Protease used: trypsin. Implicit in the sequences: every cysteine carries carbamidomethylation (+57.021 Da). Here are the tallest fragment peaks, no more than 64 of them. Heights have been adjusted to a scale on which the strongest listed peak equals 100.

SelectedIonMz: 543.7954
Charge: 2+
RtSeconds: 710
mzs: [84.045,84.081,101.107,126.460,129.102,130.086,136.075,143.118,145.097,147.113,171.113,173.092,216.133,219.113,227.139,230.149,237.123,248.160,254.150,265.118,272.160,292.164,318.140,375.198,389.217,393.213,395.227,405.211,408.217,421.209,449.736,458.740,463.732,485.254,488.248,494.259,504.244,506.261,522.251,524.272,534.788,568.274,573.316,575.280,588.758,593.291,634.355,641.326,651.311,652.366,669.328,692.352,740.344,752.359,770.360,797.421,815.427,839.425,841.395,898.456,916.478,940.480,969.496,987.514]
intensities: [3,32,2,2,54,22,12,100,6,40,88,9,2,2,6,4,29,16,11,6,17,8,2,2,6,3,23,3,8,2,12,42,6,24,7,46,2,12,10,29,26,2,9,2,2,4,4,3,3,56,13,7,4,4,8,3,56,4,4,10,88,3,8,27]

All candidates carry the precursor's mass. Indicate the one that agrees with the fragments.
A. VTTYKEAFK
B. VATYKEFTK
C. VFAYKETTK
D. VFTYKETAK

Final answer: B, VATYKEFTK. The b and y ion matches total 5 for A, 15 for B, 6 for C and 4 for D.

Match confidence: 99%
Peaks accounted for:
- y1, 147.113
- y2, 248.160
- y3, 395.227
- y4, 524.272
- y5, 652.366
- y6, 815.427
- y6^2, 408.217
- y7, 916.478
- y7^2, 458.740
- y8, 987.514
- y8^2, 494.259
- b2, 171.113
- b3, 272.160
- b7, 839.425
- b8, 940.480
- y1-H2O, 129.102
- y1-NH3, 130.086
- y2-H2O, 230.149
- y4-H2O, 506.261
- y5-H2O, 634.355
- y6-H2O, 797.421
- y7-H2O, 898.456
- y7-H2O^2, 449.736
- y8-H2O, 969.496
- y8-H2O^2, 485.254
- b3-H2O, 254.150
- a2, 143.118
- parent-H2O^2, 534.788
- internal AT-CO, 145.097
- internal AT, 173.092
- internal TY-CO, 237.123
- internal TY, 265.118
- internal YK, 292.164
- internal TYK, 393.213
- internal KEF, 405.211
- internal YKE, 421.209
- internal TYKE, 522.251
- internal YKEF, 568.274
- Imm-E-H2O, 84.045
- Imm-K-NH3, 84.081
- Imm-K, 101.107
- Imm-Y, 136.075